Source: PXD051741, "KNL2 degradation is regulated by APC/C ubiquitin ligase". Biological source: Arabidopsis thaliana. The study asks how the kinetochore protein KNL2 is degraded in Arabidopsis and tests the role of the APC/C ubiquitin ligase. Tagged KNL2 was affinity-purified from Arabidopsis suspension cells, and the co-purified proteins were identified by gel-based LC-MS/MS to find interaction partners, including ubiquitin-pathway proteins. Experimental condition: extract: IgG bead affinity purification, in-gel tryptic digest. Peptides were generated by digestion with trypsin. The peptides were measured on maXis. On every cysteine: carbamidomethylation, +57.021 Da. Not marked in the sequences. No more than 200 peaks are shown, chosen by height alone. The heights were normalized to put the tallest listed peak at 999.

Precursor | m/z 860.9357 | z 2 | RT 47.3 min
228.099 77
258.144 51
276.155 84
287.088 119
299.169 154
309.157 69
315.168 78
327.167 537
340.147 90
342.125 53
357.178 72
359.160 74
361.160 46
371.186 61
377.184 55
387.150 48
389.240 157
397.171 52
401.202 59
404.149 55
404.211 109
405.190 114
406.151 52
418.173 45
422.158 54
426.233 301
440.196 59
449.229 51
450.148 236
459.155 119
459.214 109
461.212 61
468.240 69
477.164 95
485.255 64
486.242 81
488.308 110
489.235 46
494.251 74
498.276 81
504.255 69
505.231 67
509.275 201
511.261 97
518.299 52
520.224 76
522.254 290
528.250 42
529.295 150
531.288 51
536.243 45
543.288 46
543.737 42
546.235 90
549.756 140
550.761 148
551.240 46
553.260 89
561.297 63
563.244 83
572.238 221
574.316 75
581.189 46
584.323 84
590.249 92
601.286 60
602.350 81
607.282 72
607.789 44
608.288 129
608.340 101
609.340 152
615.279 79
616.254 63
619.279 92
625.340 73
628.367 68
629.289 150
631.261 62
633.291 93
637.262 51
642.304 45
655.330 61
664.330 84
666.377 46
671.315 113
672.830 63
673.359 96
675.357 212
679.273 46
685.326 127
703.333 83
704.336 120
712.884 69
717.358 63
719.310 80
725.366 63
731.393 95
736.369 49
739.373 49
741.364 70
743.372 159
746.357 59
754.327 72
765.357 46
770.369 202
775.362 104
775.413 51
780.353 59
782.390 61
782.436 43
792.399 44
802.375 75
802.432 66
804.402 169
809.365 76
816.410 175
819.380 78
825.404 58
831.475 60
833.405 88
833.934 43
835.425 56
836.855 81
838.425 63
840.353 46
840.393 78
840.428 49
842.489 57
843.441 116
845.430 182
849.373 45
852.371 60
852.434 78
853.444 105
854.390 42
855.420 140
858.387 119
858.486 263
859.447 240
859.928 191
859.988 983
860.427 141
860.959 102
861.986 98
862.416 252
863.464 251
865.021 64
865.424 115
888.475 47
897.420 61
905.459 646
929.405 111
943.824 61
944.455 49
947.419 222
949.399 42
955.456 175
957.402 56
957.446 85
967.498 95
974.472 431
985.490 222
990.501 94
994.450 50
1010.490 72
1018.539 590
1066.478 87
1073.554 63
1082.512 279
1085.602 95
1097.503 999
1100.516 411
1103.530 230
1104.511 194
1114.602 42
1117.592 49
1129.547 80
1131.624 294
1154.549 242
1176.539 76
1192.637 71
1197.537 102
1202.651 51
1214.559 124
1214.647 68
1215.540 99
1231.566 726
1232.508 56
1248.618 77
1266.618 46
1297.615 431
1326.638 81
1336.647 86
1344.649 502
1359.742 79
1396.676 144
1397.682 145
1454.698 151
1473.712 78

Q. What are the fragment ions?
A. y2 = 276.155; y4 = 404.211; y6 = 574.316; y7 = 675.357; y8 = 804.402; y9 = 905.459; y10 = 1018.539; y11 = 1131.624; y13 = 1359.742; b4 = 477.164; b5 = 590.249; b6 = 703.333; b7 = 816.410; y2-H2O = 258.144; y11-NH3 = 1114.602; b4-H2O = 459.155; b5-H2O = 572.238; b6-H2O = 685.326; b10-H2O = 1129.547; precursor-NH3²⁺ = 852.434

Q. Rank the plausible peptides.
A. ETMDLLITETGIGAEK
Probability correct: 0.99

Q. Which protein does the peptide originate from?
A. Uncharacterized protein At2g15860 (Q9XIL7), residues 237 to 252 (not unique: other genes encoding it, 2).

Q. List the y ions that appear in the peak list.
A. y2, y4, y6, y7, y8, y9, y10, y11 and y13.

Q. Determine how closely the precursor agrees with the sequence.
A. m/z (calc) = 860.9373; error = -1.9 ppm.